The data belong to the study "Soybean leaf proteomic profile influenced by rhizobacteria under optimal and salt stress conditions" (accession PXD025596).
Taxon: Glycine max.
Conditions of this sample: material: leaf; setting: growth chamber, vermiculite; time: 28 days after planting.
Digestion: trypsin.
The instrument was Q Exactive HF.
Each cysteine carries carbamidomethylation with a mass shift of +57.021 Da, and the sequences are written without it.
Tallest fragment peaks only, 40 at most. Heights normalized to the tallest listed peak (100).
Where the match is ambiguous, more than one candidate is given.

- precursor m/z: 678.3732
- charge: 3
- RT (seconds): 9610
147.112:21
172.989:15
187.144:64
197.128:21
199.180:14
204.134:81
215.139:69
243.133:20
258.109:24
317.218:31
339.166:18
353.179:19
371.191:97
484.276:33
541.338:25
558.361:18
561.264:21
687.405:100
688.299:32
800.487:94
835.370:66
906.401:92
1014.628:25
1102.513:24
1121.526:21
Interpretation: APGTTMEFAITLIEQLIGK
Probability: 99%
Modified residues: none
Elemental formula: C92H153N21O28S
Calculated monoisotopic mass: 2032.0915 Da
Intensity explained: 92%
Bond coverage: 10 of 18
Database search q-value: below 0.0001
Source protein: DJ-1/PfpI domain-containing protein (LOC100803116, I1LV54)
Organism: Glycine max
Precursor neutral mass: 2032.098 Da
Peak annotations: 147.112 = y1; 187.144 = int IT-CO; 197.128 = int IT-H2O; 204.134 = y2; 215.139 = int IT; 243.133 = int IE; 258.109 = int EQ; 317.218 = y3; 353.179 = int IEQ-H2O; 371.191 = int IEQ; 484.276 = int LIEQ; 541.338 = y5-NH3; 558.361 = y5; 687.405 = y6; 688.299 = b7; 800.487 = y7; 835.370 = b8; 906.401 = b9; 1014.628 = y9; 1102.513 = b11-H2O